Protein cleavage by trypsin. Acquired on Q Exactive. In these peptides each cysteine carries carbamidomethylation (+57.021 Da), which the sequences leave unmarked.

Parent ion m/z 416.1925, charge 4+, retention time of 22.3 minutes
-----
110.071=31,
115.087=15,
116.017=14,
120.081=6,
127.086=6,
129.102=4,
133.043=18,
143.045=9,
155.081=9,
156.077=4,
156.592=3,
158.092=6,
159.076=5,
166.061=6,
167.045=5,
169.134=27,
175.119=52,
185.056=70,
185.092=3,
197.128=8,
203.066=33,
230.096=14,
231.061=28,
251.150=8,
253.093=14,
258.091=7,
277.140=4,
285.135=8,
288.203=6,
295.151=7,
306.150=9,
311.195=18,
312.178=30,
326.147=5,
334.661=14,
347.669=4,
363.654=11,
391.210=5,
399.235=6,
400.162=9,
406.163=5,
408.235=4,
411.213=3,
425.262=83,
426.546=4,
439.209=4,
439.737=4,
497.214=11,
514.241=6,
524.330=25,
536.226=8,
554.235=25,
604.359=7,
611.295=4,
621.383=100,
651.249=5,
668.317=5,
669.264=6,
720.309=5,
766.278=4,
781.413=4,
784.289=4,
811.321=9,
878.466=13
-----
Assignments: 175.119 [y1], 312.178 [y2], 156.592 [y2 2+], 425.262 [y3], 524.330 [y4], 621.383 [y5], 311.195 [y5 2+], 781.413 [y6], 391.210 [y6 2+], 878.466 [y7], 439.737 [y7 2+], 426.546 [y10 3+], 231.061 [b2], 669.264 [b6], 784.289 [b7], 158.092 [y1-NH3], 295.151 [y2-NH3], 408.235 [y3-NH3], 604.359 [y5-NH3], 651.249 [b6-H2O], 766.278 [b7-H2O], 203.066 [a2], 127.086 [internal GP-CO], 155.081 [internal GP], 169.134 [internal PV-CO], 197.128 [internal PV], 230.096 [internal PC-CO], 251.150 [internal IH], 253.093 [internal HD], 258.091 [internal PC], 285.135 [internal FH], 400.162 [internal FHD], 439.209 [internal GPFH], 497.214 [internal PFHD], 110.071 [imm(H)], 120.081 [imm(F)], 133.043 [imm(C(cam))]
Proposed sequence: DDGPFHDPCPVIHR
ID confidence: 99%
Lower-ranked matches: none found
Calculated mass: 1660.7416 Da | Precursor neutral mass: 1660.741 Da | Residues whose order the peaks leave open: G3-P4, F5-H6